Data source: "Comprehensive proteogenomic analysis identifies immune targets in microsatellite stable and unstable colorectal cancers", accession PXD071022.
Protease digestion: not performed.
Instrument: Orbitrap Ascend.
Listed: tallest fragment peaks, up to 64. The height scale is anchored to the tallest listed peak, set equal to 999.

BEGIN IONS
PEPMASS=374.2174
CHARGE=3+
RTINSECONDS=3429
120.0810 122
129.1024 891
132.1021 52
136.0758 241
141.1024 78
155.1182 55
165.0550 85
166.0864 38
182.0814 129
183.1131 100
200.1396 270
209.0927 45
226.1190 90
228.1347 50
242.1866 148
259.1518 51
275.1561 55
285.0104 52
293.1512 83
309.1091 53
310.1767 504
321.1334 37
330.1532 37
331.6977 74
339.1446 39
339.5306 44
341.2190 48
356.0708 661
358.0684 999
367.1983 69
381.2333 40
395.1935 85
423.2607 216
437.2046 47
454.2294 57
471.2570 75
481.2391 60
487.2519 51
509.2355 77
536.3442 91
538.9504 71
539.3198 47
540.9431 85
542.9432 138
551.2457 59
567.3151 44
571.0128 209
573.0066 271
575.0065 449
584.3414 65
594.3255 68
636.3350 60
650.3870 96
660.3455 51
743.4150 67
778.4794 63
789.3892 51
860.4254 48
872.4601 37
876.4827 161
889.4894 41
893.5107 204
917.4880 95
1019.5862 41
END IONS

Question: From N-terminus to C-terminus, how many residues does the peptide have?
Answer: Length: 9 residues.

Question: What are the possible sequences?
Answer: NLDKNLIKY (prob. 99%)

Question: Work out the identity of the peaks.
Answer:
136.0758 → imm. Y
182.0814 → y1
200.1396 → a2
228.1347 → b2
293.1512 → b5++
310.1767 → y2
341.2190 → int. NLI
381.2333 → y6-NH3++
423.2607 → y3
454.2294 → b4-NH3
471.2570 → b4
536.3442 → y4
650.3870 → y5
778.4794 → y6
876.4827 → y7-NH3
893.5107 → y7

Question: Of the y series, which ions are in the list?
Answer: y1, y2, y3, y4, y5, y6 and y7.

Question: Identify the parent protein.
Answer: Receptor-type tyrosine-protein phosphatase C (PTPRC, P08575), residues 436 to 444.